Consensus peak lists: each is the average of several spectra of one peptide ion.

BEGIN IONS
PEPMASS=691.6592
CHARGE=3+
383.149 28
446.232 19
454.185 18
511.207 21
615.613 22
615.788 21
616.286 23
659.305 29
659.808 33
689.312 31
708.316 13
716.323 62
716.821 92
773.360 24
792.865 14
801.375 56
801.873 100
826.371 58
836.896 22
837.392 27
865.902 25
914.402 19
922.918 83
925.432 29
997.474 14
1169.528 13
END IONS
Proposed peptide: EVN[Deamidated]GAGINSSFAVHQDVDGR [70%] / EVNGAGIN[Deamidated]SSFAVHQDVDGR [25%]
Peak labels, taking the likeliest candidate:
383.149	b4-H2O
446.232	y4
454.185	b5-H2O
511.207	b6-H2O
615.613	y18³⁺
615.788	y11²⁺
616.286	y11²⁺ M+1
659.305	y12²⁺
659.808	y12²⁺ M+1
689.312	y6
716.323	y13²⁺
716.821	y13²⁺ M+1
792.865	y15-NH3²⁺
801.375	y15²⁺
801.873	y15²⁺ M+1
826.371	y7
836.896	y16²⁺
837.392	y16²⁺ M+1
914.402	y18-NH3²⁺
922.918	y18²⁺
925.432	y8

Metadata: The material is from Zea mays. Which fragmentation method? CID.